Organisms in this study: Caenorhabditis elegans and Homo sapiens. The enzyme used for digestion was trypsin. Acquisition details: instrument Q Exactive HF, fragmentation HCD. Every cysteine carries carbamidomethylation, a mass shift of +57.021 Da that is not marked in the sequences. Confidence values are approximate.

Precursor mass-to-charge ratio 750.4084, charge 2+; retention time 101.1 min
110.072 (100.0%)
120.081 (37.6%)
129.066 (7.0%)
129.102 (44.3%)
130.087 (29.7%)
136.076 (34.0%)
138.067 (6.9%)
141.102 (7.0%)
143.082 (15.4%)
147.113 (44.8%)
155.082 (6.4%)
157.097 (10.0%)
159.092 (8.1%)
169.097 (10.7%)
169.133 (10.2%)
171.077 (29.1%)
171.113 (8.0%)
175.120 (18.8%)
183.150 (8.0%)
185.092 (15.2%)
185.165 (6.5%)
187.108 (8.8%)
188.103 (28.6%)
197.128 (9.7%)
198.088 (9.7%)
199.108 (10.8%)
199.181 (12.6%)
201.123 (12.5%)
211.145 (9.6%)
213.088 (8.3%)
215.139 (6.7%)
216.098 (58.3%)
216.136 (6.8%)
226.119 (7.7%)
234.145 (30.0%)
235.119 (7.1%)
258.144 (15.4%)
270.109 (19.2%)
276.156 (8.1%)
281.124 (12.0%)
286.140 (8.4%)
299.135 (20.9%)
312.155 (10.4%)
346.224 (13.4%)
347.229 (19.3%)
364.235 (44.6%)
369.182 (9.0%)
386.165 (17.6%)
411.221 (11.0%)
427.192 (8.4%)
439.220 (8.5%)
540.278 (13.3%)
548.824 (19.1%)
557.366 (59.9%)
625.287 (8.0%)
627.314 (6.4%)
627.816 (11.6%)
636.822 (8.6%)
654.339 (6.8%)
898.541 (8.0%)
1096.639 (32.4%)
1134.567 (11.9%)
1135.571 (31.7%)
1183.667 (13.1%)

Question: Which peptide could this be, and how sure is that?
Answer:
  NTTSPTNNLPLLSK (prob. 0.99)

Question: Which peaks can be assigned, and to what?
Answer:
- y1, 147.113
- y2, 234.145
- y3, 347.229
- y5, 557.366
- y8, 898.541
- y10, 1096.639
- y10(2+), 548.824
- y11, 1183.667
- b2, 216.098
- y1-18, 129.102
- y1-17, 130.087
- y2-18, 216.136
- b2-18, 198.088
- b3-18, 299.135
- b4-18, 386.165
- b11-18, 1135.571
- a2, 188.103
- int. TSP, 286.140
- int. PTNN, 427.192
- int. PTNNL, 540.278

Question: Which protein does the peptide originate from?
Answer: Dihydropyrimidine dehydrogenase [NADP(+)] (dpyd-1, Q18164, Caenorhabditis elegans), residues 6 to 19.